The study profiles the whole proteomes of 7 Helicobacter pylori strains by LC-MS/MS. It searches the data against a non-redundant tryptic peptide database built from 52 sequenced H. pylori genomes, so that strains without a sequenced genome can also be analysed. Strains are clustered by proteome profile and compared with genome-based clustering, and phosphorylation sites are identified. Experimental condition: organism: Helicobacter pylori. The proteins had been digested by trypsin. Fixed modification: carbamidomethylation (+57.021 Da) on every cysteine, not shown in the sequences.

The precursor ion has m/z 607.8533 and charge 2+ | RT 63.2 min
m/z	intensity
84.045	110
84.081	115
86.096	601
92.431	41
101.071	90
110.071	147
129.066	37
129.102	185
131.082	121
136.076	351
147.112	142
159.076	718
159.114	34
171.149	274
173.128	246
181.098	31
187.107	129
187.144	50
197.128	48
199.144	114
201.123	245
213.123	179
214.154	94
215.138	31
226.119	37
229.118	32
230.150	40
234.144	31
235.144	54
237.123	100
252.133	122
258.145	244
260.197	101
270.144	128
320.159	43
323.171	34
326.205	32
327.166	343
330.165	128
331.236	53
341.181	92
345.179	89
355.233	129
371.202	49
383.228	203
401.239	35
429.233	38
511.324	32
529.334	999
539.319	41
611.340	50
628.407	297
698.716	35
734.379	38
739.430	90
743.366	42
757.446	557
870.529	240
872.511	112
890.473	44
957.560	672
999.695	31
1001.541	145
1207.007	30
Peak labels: y1 +K = 147.112; y2 +L = 260.197; y3 +A = 331.236; y5 +PT = 529.334; y6 +V = 628.407; y7 +E = 757.446; y8 +I = 870.529; y9 +S = 957.560; b2 +TG = 159.076; b3 +V = 258.145; b4 +S = 345.179; y1-H2O = 129.102; y5-H2O = 511.324; y7-H2O = 739.430; b4-H2O = 327.166; a2 = 131.082; a3 = 230.150; int VS-CO = 159.114; int SI-CO = 173.128; int VS = 187.107; int VP = 197.128; int SI = 201.123; int EV = 229.118; int PTA-H2O = 252.133; int PTA = 270.144; int SIE = 330.165; int PTAL = 383.228; int VSIE = 429.233; immonium E-H2O = 84.045; immonium K-NH3 = 84.081; immonium L/I = 86.096
Leading candidate: TGVSIEVPTALK - 0.55; TGVSIEVPTAIK - 0.40
Neutral mass: 1213.692 Da